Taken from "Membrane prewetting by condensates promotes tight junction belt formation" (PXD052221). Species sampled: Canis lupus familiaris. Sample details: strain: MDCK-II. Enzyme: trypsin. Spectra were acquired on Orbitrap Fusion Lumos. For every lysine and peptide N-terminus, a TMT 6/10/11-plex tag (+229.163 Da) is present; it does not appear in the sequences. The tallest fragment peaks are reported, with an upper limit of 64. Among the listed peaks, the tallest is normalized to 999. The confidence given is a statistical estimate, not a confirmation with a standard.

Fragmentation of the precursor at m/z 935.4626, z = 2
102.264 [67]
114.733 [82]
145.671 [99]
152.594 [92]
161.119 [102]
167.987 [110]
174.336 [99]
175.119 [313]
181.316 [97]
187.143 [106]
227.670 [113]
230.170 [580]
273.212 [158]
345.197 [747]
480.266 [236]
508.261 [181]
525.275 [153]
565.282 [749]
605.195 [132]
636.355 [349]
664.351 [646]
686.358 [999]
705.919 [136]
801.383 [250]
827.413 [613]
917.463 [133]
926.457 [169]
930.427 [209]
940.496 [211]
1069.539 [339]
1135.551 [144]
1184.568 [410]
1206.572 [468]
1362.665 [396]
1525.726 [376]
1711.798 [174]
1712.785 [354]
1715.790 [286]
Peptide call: DYGVYLEDSGH[Oxidation]TLR (prob. 0.70); or something unlisted (prob. 0.30)
Observed mass: 1868.911 Da
Peak annotations:
102.264 [67] <none>
114.733 [82] <none>
145.671 [99] <none>
152.594 [92] <none>
161.119 [102] <none>
167.987 [110] <none>
174.336 [99] <none>
175.119 [313] <y1>
181.316 [97] <none>
187.143 [106] <none>
227.670 [113] <none>
230.170 [580] <intact tag>
273.212 [158] <none>
345.197 [747] <b1>
480.266 [236] <a2>
508.261 [181] <b2>
525.275 [153] <y4-NH3>
565.282 [749] <b3>
605.195 [132] <none>
636.355 [349] <a4>
664.351 [646] <b4>
686.358 [999] <y6>
705.919 [136] <none>
801.383 [250] <y7>
827.413 [613] <b5>
917.463 [133] <none>
926.457 [169] <p-H2O++>
930.427 [209] <y8>
940.496 [211] <b6>
1069.539 [339] <b7>
1135.551 [144] <none>
1184.568 [410] <b8>
1206.572 [468] <y10>
1362.665 [396] <y12>
1525.726 [376] <y13>
1711.798 [174] <none>
1712.785 [354] <none>
1715.790 [286] <none>